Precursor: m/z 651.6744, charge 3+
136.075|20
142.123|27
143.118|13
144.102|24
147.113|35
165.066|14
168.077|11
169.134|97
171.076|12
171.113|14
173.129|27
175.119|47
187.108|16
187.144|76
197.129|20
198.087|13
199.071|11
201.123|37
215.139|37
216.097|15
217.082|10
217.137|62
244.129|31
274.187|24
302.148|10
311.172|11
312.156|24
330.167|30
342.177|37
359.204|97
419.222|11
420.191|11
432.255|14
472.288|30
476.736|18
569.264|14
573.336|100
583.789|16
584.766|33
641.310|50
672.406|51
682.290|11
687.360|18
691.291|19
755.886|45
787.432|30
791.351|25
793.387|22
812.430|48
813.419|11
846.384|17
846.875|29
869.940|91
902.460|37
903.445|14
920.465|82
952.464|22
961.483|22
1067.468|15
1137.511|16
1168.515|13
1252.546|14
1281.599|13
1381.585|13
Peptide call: ITDLHRESVDDVTIPSR [very high]
Modifications: none; Chemical formula: C82H137N25O30; Explained intensity: 57%; Bond coverage: 12 of 16; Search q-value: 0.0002; Source protein: Isoleucine--tRNA ligase, cytoplasmic (iars-1, Q21926); Protein's organism: Caenorhabditis elegans; Observed mass: 1952.001 Da; Order not fixed by the main ion series: R6-V9, P15-S16
Matched peaks: 173.13 int. VT-CO; 175.12 y1; 187.11 int. SV; 187.14 a2; 197.13 b2-H2O; 199.07 int. TD-H2O; 201.12 int. VT; 215.14 b2; 217.08 int. TD; 312.16 b3-H2O; 330.17 b3; 342.18 y3-NH3; 359.20 y3; 472.29 y4; 573.34 y5; 583.79 b10++; 641.31 b11++; 672.41 y6; 687.36 y12++; 755.89 y13++; 787.43 y7; 812.43 y14++; 869.94 y15++; 902.46 y8; 920.47 y16++; 1281.60 b11

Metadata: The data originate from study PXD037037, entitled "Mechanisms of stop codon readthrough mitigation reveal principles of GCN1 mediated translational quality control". The study's record names Caenorhabditis elegans and Homo sapiens. Digestion enzyme: trypsin. Recorded with HCD fragmentation (instrument: Q Exactive HF).